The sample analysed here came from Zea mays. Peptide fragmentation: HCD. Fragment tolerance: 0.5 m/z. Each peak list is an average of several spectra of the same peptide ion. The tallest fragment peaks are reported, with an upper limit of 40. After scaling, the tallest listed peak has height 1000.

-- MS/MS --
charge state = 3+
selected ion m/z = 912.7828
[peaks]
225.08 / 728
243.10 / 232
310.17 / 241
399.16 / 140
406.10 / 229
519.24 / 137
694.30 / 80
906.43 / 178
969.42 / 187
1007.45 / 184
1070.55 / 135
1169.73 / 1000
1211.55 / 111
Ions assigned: 406.10: y3; 519.24: y4; 906.43: y8; 1007.45: y9; 1211.55: y11; 1169.73: y21++; 243.10: b2; 399.16: b4; 225.08: b2-H2O
Proposed peptide: ELGVPIVMHDYLTGGFTANTTLSHY
Certainty: fairly high, 90%
Chemical formula: C124H186N30O38S
Backbone bonds with an ion: 7 of 24
Protein's organism: Zea mays